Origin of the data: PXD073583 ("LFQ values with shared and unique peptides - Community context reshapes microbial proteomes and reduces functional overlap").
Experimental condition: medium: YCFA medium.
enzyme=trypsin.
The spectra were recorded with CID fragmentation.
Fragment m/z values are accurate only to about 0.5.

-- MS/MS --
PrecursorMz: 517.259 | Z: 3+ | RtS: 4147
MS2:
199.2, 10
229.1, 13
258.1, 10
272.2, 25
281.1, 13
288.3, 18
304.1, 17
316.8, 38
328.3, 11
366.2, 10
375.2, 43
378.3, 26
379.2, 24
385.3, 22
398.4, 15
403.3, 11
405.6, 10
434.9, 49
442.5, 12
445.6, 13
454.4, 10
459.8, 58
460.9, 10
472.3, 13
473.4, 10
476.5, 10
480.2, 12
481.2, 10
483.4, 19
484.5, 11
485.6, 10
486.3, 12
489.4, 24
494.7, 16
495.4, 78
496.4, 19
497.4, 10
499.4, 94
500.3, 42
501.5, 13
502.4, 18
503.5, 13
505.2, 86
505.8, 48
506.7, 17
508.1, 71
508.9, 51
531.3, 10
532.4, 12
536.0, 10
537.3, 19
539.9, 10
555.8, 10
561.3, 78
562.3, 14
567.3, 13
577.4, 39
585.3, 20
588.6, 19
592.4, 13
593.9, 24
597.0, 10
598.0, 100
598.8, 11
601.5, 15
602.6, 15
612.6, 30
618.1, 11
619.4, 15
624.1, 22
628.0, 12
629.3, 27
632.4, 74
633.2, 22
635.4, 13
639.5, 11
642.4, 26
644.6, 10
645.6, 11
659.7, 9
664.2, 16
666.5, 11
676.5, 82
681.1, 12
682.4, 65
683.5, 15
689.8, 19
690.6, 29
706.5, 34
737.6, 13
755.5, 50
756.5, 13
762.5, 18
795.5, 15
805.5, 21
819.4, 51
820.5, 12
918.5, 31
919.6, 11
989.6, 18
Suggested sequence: VVFTADDAVAWAER
Assignment confidence: very high, 99%
Runners-up: none in contention
Mods: none
Elemental formula: C70H104N18O22
Calculated monoisotopic mass: 1548.7573 Da
Cleavages seen: 6 of 13
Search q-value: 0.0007
Precursor neutral mass: 1548.755 Da
Order not shown by the fragments: F3-A8, E13-R14
Marked peaks:
y12++ 676.5
b10++ 495.4
y4 561.3
y5 632.4
b8 819.4
y3 375.2
y5++ 316.8
b9 918.5
b12++ 624.1
y5 isotope 633.2
b11++ 588.6
y2 304.1
y4 isotope 562.3
b8 isotope 820.5
b9 isotope 919.6
b3-H2O 328.3
b2 199.2